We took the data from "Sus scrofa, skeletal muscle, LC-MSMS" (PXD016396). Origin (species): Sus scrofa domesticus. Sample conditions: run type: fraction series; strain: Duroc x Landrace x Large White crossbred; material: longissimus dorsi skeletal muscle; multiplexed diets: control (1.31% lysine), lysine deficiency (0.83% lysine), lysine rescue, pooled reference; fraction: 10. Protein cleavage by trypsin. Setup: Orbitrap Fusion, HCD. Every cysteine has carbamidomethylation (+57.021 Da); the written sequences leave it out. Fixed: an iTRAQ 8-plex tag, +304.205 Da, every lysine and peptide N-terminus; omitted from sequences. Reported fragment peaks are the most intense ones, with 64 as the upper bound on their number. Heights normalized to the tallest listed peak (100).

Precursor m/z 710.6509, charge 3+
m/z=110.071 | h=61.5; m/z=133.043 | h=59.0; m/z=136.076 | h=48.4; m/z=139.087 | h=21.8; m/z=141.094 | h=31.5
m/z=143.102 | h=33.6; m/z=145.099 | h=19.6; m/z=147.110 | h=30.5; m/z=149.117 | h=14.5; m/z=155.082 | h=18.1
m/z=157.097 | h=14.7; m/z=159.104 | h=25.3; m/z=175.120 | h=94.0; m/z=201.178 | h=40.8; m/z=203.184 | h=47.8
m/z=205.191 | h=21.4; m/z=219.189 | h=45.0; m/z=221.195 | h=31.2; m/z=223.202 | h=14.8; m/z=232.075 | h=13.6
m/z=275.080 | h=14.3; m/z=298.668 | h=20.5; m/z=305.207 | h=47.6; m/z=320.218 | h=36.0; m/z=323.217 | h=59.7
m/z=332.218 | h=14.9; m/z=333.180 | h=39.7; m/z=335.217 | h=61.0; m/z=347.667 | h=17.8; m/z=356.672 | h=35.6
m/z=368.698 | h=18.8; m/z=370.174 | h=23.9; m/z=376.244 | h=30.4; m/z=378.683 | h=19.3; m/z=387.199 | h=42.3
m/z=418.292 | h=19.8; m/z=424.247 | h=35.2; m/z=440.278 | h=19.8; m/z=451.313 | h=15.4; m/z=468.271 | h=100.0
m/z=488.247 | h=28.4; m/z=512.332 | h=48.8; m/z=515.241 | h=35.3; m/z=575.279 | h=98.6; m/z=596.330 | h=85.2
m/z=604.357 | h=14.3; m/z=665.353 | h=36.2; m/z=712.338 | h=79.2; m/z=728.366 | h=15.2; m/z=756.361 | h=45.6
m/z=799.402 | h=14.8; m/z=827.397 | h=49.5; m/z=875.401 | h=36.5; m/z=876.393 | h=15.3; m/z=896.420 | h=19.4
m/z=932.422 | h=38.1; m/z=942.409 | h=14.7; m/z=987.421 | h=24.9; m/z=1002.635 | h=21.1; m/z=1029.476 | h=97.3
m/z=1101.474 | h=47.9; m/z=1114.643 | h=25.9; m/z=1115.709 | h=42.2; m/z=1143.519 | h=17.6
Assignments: y1 +R (175.120) | y3 +PD (387.199) | y4 +T (488.247) | y5 +S (575.279) | y6 +H (712.338) | y6^2 (356.672) | y7 +Y (875.401) | y8 +G (932.422) | y9 +P (1029.476) | y9^2 (515.241) | y10 +N (1143.519) | b1 +Y (468.271) | b2 +Q (596.330) | b3 +C (756.361) | b4 +A (827.397) | b6 +CN (1101.474) | y3-NH3 (370.174) | y6-H2O^2 (347.667) | a1 (440.278) | a3 (728.366) | a4 (799.402) | int PG (155.082) | int CA (232.075) | int CN (275.080) | H immonium (110.071) | C(cam) immonium (133.043) | Y immonium (136.076)
Peptide call: YQCACNPGYHSTPDR (99%)
Monoisotopic mass: 2128.9362 Da
Mass error: -2.5 ppm
Share of listed intensity explained: 54%
Order not shown by the fragments: P13-D14